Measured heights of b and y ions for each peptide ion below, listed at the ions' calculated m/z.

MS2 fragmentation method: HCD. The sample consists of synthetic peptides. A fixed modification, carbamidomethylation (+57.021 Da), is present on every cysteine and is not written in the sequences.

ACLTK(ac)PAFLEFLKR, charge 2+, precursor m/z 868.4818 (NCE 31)
175.119 70 (y1)
232.075 220 (b2)
303.214 20 (y2)
345.159 100 (b3)
416.298 10 (y3)
446.207 70 (b4)
560.829 70 (y9^2)
563.366 30 (y4)
616.312 20 (b5)
645.882 20 (y10^2)
692.409 40 (y5)
805.493 30 (y6)
952.561 60 (y7)
1023.599 20 (y8)
1120.651 999 (y9)
1290.757 110 (y10)
1391.805 100 (y11)
1504.889 20 (y12)

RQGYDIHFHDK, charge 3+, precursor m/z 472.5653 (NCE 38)
147.113 100 (y1)
262.140 120 (y2)
285.167 30 (b2)
342.167 80 (y5^2)
399.199 160 (y3)
435.714 70 (b7^2)
505.252 80 (b4)
546.267 120 (y4)
620.279 999 (b5)
683.326 50 (y5)
733.363 210 (b6)
870.422 60 (b7)
1017.490 40 (b8)

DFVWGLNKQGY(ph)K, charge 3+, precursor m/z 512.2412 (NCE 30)
147.113 61 (y1)
263.103 500 (b2)
352.162 37 (y5^2)
362.171 73 (b3)
409.184 37 (y6^2)
447.164 134 (y3)
465.726 49 (y7^2)
494.237 463 (y8^2)
575.223 61 (y4)
587.276 999 (y9^2)
636.810 646 (y10^2)
703.317 61 (y5)
817.360 134 (y6)
987.466 317 (y8)

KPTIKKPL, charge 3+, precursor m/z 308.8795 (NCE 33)
132.102 52 (y1)
226.155 155 (b2)
229.155 999 (y2)
327.203 155 (b3)
350.242 86 (y6^2)
357.250 482 (y3)
398.768 121 (y7^2)
440.287 52 (b4)
485.345 172 (y4)
568.382 52 (b5)
598.429 86 (y5)
699.476 103 (y6)

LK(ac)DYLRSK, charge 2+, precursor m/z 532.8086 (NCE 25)
147.113 50 (y1)
234.145 60 (y2)
284.197 420 (b2)
390.246 100 (y3)
399.224 190 (b3)
416.240 30 (b6^2)
459.756 30 (b7^2)
476.267 490 (y7^2)
503.330 100 (y4)
562.287 40 (b4)
666.393 240 (y5)
675.371 20 (b5)
781.420 999 (y6)
831.472 50 (b6)
918.504 30 (b7)
951.526 90 (y7)

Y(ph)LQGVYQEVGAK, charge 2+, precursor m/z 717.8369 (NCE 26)
147.113 40 (y1)
218.150 20 (y2)
275.171 190 (y3)
357.121 260 (b2)
374.240 90 (y4)
397.706 20 (y7^2)
485.180 240 (b3)
503.282 100 (y5)
539.780 330 (y10^2)
542.201 190 (b4)
631.341 160 (y6)
641.269 210 (b5)
794.404 939 (y7)
804.333 40 (b6)
893.473 140 (y8)
950.494 999 (y9)
1078.553 190 (y10)
1160.502 30 (b9)

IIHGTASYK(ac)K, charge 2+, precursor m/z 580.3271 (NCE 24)
147.113 30 (y1)
227.175 40 (b2)
317.218 20 (y2)
364.234 130 (b3)
421.256 20 (b4)
467.243 999 (y8^2)
522.303 20 (b5)
523.785 80 (y9^2)
638.351 30 (y5)
739.398 40 (y6)
796.420 230 (y7)
933.479 140 (y8)
1013.541 30 (b9)

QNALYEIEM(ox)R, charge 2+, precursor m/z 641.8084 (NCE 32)
175.119 169 (y1)
243.109 428 (b2)
314.146 558 (b3)
322.154 208 (y2)
427.230 65 (b4)
428.697 39 (y6^2)
451.197 260 (y3)
564.281 415 (y4)
590.293 13 (b5)
693.324 675 (y5)
856.387 999 (y6)
969.471 298 (y7)
1040.508 234 (y8)
1154.551 52 (y9)

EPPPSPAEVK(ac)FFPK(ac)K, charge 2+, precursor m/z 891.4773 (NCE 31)
147.113 40 (y1)
227.103 90 (b2)
317.218 70 (y2)
324.155 50 (b3)
414.271 699 (y3)
561.340 180 (y4)
637.861 130 (y10^2)
681.377 20 (y11^2)
708.408 90 (y5)
729.903 70 (y12^2)
778.430 999 (y13^2)
826.956 120 (y14^2)
878.513 120 (y6)
977.582 90 (y7)
1074.547 10 (b10)
1106.625 80 (y8)
1177.662 40 (y9)
1221.615 20 (b11)
1274.714 360 (y10)
1361.746 80 (y11)
1368.683 10 (b12)
1458.799 200 (y12)
1555.852 220 (y13)

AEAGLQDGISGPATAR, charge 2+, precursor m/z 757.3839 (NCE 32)
175.119 110 (y1)
201.087 320 (b2)
246.156 90 (y2)
272.124 80 (b3)
329.146 220 (b4)
347.204 60 (y3)
418.241 10 (y4)
442.230 100 (b5)
515.294 150 (y5)
536.773 20 (y11^2)
570.288 40 (b6)
572.315 430 (y6)
659.347 999 (y7)
685.315 20 (b7)
742.337 20 (b8)
772.431 150 (y8)
829.453 729 (y9)
855.421 10 (b9)
944.480 829 (y10)
1072.538 689 (y11)
1185.622 90 (y12)
1242.644 160 (y13)
1313.681 110 (y14)